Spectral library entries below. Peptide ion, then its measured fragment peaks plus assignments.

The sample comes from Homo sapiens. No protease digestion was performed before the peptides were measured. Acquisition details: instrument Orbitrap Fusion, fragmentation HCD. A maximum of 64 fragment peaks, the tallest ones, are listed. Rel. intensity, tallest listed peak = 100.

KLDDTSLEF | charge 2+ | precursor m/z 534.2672
- 166.086 (100) [y1]
- 902.447 (94) [b8]
- 86.096 (89) [imm(L/I)]
- 120.081 (80) [imm(F)]
- 187.144 (74)
- 773.405 (47) [b7]
- 852.446 (45)
- 129.102 (38)
- 84.081 (35) [imm(K-17)]
- 277.119 (31) [y2-18]
- 215.139 (25) [internal LE-28]
- 102.055 (24) [imm(E)]
- 136.076 (21)
- 84.044 (19) [imm(E-18)]
- 146.615 (18)
- 660.321 (17) [b6]
- 840.444 (15)
- 101.071 (14)
- 173.129 (13) [internal SL-28]
- 451.728 (13) [b8^2]
- 199.181 (11)
- 260.197 (11)
- 146.605 (10)
- 525.289 (10)
- 839.442 (10)
- 295.129 (10) [y2]
- 231.113 (10)
- 143.118 (9)
- 642.311 (9) [b6-18]
- 146.623 (9)
- 524.789 (8)
- 110.071 (8)
- 480.173 (8)
- 146.597 (7)
- 278.114 (6)
- 201.124 (6) [internal SL]
- 243.134 (6) [internal LE]
- 953.527 (6)
- 755.394 (6) [b7-18]
- 745.410 (6) [a7]
- 132.102 (6)
- 146.631 (5)
- 357.214 (5) [b3]
- 884.435 (5) [b8-18]
- 227.176 (5)
- 251.150 (5)
- 475.271 (5)
- 197.165 (4)
- 593.258 (4)
- 245.077 (4)
- 679.378 (4)
- 316.115 (4)
- 580.310 (4)
- 650.389 (4)
- 171.113 (4)
- 378.201 (4) [b7-18^2]
- 573.289 (4) [b5]
- 434.179 (4)
- 514.215 (4)
- 146.589 (4)
- 242.187 (4) [b2]
- 472.242 (4) [b4]
- 936.486 (3)
- 401.131 (3)
Assignment confidence: very strong, 99%

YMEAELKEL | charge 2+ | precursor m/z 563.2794
- 219.113 (100)
- 136.076 (97) [imm(Y)]
- 267.116 (88) [a2]
- 129.102 (67)
- 831.445 (59) [y7]
- 86.096 (54) [imm(L/I)]
- 84.081 (33) [imm(K-17)]
- 295.111 (33) [b2]
- 702.403 (23) [y6]
- 132.102 (22) [y1]
- 389.240 (22) [y3]
- 354.115 (21)
- 243.134 (20) [y2-18]
- 771.423 (19)
- 994.452 (19) [b8]
- 242.186 (15) [internal LK]
- 330.130 (15) [internal EAE]
- 233.096 (14) [internal ME-28]
- 700.351 (14)
- 424.154 (13) [b3]
- 201.087 (12) [internal EA]
- 502.324 (12) [y4]
- 102.055 (11) [imm(E)]
- 174.091 (11)
- 104.053 (11) [imm(M)]
- 865.412 (10) [b7]
- 962.484 (10) [y8]
- 554.769 (10) [p-17^2]
- 261.091 (10) [internal ME]
- 682.340 (9)
- 120.081 (9)
- 631.366 (9) [y5]
- 672.356 (9)
- 497.731 (9) [b8^2]
- 554.272 (9) [p-18^2]
- 737.316 (8) [b6]
- 197.128 (8)
- 183.077 (8) [internal EA-18]
- 813.436 (8) [y7-18]
- 498.226 (8)
- 571.309 (7)
- 371.229 (7) [y3-18]
- 443.214 (7) [internal EAEL]
- 894.392 (7)
- 84.044 (7) [imm(E-18)]
- 768.440 (7)
- 173.092 (6) [internal EA-28]
- 240.134 (6)
- 119.049 (6)
- 848.443 (6)
- 173.128 (6)
- 312.119 (6) [internal EAE-18]
- 495.191 (6) [b4]
- 249.160 (6)
- 261.145 (6) [y2]
- 332.109 (6)
- 332.128 (6) [internal MEA]
- 173.484 (6)
- 357.213 (5)
- 748.416 (5)
- 91.054 (5)
- 122.027 (5)
- 143.118 (5)
- 226.119 (5)
Assignment confidence: very strong, 99%